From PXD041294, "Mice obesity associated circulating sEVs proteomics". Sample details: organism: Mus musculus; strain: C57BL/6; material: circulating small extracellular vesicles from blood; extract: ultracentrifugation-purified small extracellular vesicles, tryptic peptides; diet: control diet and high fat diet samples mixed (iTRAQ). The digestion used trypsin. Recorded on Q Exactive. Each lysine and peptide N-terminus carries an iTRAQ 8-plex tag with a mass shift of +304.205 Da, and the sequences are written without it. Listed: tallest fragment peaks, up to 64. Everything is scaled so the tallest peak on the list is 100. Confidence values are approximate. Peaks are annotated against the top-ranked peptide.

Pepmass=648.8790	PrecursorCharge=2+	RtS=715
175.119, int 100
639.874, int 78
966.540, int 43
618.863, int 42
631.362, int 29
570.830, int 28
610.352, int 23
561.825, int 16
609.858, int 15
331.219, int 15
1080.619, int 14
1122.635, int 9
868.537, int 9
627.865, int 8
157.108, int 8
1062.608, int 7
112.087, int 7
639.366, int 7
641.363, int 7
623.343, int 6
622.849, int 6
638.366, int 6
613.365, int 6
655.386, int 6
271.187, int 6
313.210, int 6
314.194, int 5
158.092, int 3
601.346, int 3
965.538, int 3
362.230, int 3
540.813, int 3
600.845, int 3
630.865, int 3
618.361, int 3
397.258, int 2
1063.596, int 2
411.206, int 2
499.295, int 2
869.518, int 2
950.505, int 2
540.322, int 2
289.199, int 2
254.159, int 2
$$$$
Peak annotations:
175.119 y1
331.219 y2
362.230 b1
499.295 b2
655.386 b3
966.540 b6
1122.635 b7
561.825 b7^2
157.108 y1-H2O
158.092 y1-NH3
313.210 y2-H2O
314.194 y2-NH3
638.366 b3-NH3
639.874 p-H2O^2
254.159 internal RP
112.087 imm(R-NH3)
Proposed peptide: GHRPVDRR (95%)
Chemical formula: C47[13C]7H93N22[15N]O14 | Matched intensity: 56% | Backbone bonds with an ion: 5 of 7 | Neutral mass: 1295.743 Da | Residues the ladder does not order: P4-D6